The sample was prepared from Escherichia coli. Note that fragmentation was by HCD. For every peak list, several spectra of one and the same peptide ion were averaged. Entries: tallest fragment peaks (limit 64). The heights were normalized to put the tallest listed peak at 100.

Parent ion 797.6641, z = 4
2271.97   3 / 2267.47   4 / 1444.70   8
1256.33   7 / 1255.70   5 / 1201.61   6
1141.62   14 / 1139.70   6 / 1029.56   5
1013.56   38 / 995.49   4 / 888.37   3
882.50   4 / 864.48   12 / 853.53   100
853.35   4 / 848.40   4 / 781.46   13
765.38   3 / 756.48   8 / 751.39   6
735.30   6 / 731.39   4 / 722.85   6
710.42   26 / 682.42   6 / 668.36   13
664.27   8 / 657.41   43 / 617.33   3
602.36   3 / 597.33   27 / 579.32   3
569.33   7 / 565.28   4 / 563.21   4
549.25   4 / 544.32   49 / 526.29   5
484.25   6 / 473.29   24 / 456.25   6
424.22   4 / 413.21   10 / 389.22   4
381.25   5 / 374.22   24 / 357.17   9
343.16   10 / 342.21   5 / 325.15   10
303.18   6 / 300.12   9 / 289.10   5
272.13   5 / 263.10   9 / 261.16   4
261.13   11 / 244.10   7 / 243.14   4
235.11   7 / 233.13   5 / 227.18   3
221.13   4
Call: LPSDLAIATFGDN[Deamidated]ELLDFLQC[Carbamidomethyl]PVLAVAQR
Confidence: 0.98
PTMs: deamidation on N13 and carbamidomethylation on C21 | Calculated monoisotopic mass: 3186.6271 Da | Share of listed intensity explained: 74% | Backbone bonds with an ion: 16 of 28 | Order taken from the database: L1-D4, F10-D12, N13-L19, Q28-R29
Peaks accounted for: 303.18 is y_2 +QR | 374.22 is y_3 +A | 473.29 is y_4 +V | 544.32 is y_5 +A | 657.41 is y_6 +L | 756.48 is y_7 +V | 853.53 is y_8 +P | 1013.56 is y_9 +C[Carbamidomethyl] | 1141.62 is y_10 +Q | 413.21 is b_4 | 526.29 is b_5 +L | 597.33 is b_6 +A | 710.42 is b_7 +I | 781.46 is b_8 +A | 882.50 is b_9 +T | 1201.61 is b_12 +FGD | 579.32 is b_6-H2O | 864.48 is b_9-H2O | 569.33 is a_6 | 682.42 is a_7 | 227.18 is internal-LL | 235.11 is internal-DF-CO | 243.14 is internal-EL | 261.16 is internal-FL | 263.10 is internal-DF | 289.10 is internal-QC[Carbamidomethyl] | 300.12 is internal-PSD | 342.21 is internal-LLD | 357.17 is internal-C[Carbamidomethyl]PV | 381.25 is internal-PVLA | 389.22 is internal-FLQ | 484.25 is internal-PSDLA | 549.25 is internal-FLQC[Carbamidomethyl]